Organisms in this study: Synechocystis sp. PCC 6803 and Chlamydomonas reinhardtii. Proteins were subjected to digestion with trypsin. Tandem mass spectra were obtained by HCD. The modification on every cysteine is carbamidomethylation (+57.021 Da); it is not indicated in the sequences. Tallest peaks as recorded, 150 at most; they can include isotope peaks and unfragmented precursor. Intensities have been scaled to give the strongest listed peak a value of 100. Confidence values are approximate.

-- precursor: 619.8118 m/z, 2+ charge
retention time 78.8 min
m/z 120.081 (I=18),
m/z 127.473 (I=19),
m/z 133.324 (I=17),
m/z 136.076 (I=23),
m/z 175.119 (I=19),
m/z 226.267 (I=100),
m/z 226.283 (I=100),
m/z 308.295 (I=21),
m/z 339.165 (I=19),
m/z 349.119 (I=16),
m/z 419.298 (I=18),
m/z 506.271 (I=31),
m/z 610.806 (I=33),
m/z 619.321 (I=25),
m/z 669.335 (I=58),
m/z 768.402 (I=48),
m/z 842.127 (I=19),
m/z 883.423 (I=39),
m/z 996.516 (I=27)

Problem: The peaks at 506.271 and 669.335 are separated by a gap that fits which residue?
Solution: The spacing of 163.064 matches tyrosine (Y), whose residue mass is 163.063.

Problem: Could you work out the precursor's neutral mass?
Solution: 1237.609 Da = 2 × (m/z − 1.00728).

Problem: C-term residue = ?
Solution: Arginine, i.e. R.

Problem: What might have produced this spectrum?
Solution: QNLDVYSPFR (prob. 99%)

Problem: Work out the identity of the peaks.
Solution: 120.081 -> imm(F) | 136.076 -> imm(Y) | 175.119 -> y1 | 339.165 -> b3-NH3 | 506.271 -> y4 | 610.806 -> p-H2O++ | 669.335 -> y5 | 768.402 -> y6 | 883.423 -> y7 | 996.516 -> y8

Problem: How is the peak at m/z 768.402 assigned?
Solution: m/z 768.402 represents y6, namely the last 6 residues (VYSPFR), charge 1+.

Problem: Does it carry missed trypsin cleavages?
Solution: None were missed.

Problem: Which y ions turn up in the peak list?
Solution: y1, y4, y5, y6, y7 and y8.

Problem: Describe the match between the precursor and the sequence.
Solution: The calculated m/z equals 619.8118; accordingly, the error equals -0.1 ppm.